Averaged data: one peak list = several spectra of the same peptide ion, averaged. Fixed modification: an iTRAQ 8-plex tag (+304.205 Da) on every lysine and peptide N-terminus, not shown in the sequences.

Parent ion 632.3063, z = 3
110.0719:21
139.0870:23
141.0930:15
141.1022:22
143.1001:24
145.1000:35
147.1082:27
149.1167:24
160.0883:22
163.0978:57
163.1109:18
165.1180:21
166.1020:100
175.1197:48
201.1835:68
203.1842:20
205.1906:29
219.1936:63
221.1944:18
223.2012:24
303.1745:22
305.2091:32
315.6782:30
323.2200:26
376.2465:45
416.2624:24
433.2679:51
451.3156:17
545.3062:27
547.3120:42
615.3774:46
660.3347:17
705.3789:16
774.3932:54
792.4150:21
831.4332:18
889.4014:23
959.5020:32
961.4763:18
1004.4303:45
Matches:
  AGNTGSVDDNDEIQR, probability 99%
Formula: C68[13C]7H123N24[15N]O32; Matched intensity: 36%; Bonds covered: 13 of 14
Matched peaks: 774.3932 = y6; 433.2679 = b2; 175.1197 = y1; 376.2465 = b1; 1004.4303 = y8; 547.3120 = b3; 305.2091 = whole tag; 545.3062 = y4; 416.2624 = y3; 889.4014 = y7; 303.1745 = y2; 792.4150 = b6; 660.3347 = y5; 705.3789 = b5

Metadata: Source species: Escherichia coli. Fragment ions were generated by HCD.